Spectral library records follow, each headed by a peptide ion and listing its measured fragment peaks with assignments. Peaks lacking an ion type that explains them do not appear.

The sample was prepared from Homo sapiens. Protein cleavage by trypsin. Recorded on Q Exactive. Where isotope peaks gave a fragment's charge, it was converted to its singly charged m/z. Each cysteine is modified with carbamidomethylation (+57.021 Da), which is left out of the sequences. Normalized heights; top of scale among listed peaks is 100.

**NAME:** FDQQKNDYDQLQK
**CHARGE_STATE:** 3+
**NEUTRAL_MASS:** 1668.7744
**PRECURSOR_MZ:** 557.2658
peak      mass      INTENSITY assignment
=======================================
1         101.071   5         immonium Q
2         120.081   100       immonium F
3         129.102   14        y(1)-H2O
4         130.086   4         y(1)-NH3
5         136.075   22        immonium Y
6         147.113   6         y(1)
7         235.107   12        a(2)
8         244.094   5         internal DQ
9         258.143   3         y(2)-NH3
10        263.101   8         b(2)
11        275.170   3         y(2)
12        388.256   4         y(3)
13        516.312   6         y(4)
14        631.330   21        y(5)
15        631.804   3         y(10)-NH3²⁺
16        695.344   5         y(11)-H2O²⁺
17        794.407   3         y(6)
18        876.378   8         b(7)
19        909.427   4         y(7)
20        1390.649  23        y(11)-NH3
21        1522.710  23        y(12)
Assignment confidence: almost certain, 99%

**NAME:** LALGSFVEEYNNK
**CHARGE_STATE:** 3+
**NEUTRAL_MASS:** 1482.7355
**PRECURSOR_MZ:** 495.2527
peak      mass      INTENSITY assignment
=======================================
1         102.055   95        immonium E
2         120.081   48        immonium F
3         129.102   38        y(1)-H2O
4         136.076   67        immonium Y
5         157.133   23        a(2)
6         185.129   30        b(2)
7         261.156   26        y(2)
8         358.168   29        y(3)-NH3
9         375.201   37        y(3)
10        538.257   100       y(4)
11        571.325   41        b(6)-H2O
12        667.295   25        y(5)
13        796.347   45        y(6)
Assignment confidence: almost certain, 99%